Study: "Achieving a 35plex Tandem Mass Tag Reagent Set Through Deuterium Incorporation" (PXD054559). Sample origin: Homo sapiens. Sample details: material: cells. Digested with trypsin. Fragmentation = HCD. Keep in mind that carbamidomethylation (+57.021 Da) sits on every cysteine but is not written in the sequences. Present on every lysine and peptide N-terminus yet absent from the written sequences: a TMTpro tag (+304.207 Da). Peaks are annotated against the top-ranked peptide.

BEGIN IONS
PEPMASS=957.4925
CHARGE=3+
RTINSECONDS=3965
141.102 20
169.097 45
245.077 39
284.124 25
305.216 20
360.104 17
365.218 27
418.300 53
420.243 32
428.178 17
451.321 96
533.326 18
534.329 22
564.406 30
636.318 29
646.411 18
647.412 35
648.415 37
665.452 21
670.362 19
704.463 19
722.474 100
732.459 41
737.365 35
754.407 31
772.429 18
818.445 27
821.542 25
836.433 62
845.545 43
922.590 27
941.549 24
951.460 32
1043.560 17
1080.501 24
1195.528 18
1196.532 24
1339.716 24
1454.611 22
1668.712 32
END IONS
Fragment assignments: y4 (722.474), y1 (451.321), b5 (836.433), internal PA (169.097), internal DE (245.077), b4 (737.365), b1 (420.243), b6 (951.460), y2 (564.406), b3 (636.318), y6 (922.590), internal DPA (284.124), y5 (821.542), b7 (1080.501), b8 13C (1196.532), y3 (665.452), internal PA-CO (141.102), intact tag (305.216), y4-H2O (704.463), b8 (1195.528), internal DED (360.104)
Sequence: DSETVDEDEEVDPALTVGTIK (confident)
Modifications: only the fixed ones
Formula: C110[13C]14H202N24[15N]4O48
Precursor error: -0.7 ppm
Explained intensity: 58%
Backbone bonds with an ion: 13 of 20
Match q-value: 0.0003
From protein: Protein RRP5 homolog (PDCD11, Q14690)
Location: 1009-1029
Residues the ladder does not order: S2-E3, E9-L15